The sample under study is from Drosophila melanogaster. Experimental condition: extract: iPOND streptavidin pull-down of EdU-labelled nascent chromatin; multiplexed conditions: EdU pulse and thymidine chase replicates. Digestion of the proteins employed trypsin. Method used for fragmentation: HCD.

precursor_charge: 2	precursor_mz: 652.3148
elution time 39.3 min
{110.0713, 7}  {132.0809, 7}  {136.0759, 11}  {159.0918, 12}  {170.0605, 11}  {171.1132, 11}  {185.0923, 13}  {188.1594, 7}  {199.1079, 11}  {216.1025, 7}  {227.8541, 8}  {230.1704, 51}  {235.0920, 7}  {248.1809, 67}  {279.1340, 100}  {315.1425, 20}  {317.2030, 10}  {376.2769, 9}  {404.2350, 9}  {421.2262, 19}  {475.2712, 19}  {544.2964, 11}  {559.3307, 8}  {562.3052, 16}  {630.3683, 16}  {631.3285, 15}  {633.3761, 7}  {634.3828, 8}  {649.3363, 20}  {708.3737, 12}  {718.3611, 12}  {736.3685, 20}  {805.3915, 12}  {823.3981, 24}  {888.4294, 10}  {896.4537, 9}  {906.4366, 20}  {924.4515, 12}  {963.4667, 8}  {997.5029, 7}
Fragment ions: 279.1340 [y2+] | 317.2030 [b1+] | 404.2350 [b2+] | 475.2712 [b3+] | 562.3052 [b4+] | 649.3363 [b5+] | 736.3685 [b6+] | 823.3981 [b7+] | 924.4515 [b8+] | 544.2964 [b4-H2O+] | 631.3285 [b5-H2O+] | 718.3611 [b6-H2O+] | 805.3915 [b7-H2O+] | 906.4366 [b8-H2O+] | 708.3737 [a6+] | 896.4537 [a8+] | 171.1132 [int TP-CO] | 199.1079 [int TP] | 136.0759 [imm. Y] | 230.1704 [tag ion]
Call: [TMT6plex]-SSASSSSTTPY (confidence 99%)
Modified residues: a TMT 6/10/11-plex tag on the N-terminus
Chemical formula: C51[13C]4H87N12[15N]O23
Precursor error: +0.6 ppm
Precursor neutral mass: 1302.615 Da
Cleavage: one end was not made by the enzyme
Order taken from the database: P10-Y11